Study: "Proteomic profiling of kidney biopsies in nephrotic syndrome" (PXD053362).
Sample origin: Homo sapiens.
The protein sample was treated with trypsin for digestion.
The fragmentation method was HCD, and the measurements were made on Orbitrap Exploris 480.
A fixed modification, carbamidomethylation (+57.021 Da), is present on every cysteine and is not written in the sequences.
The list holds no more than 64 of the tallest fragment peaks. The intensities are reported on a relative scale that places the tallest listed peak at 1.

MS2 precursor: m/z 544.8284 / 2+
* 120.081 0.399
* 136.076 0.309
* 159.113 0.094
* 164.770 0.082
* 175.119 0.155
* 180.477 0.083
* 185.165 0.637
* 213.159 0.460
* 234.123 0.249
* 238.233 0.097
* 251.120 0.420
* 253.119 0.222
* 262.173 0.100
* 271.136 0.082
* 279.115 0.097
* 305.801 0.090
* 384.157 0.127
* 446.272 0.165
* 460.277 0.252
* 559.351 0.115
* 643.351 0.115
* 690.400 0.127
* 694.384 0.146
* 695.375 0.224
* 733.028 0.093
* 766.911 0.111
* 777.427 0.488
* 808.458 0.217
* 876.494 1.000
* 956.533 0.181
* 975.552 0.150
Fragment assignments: 175.119 y1 +R, 446.272 y4 +SAI, 559.351 y5 +L, 690.400 y6 +M, 777.427 y7 +S, 876.494 y8 +V, 975.552 y9 +V, 213.159 b2 +IV, 185.165 a2
Likeliest peptide: IVVSMLSAIR [0.99]
Formula: C48H89N13O13S; Mass error: -0.1 ppm; Share of listed intensity explained: 47%; Bonds covered: 7 of 9; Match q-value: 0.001; Taxon: Homo sapiens; Termini: one end was not made by the enzyme; Order taken from the database: S7-I9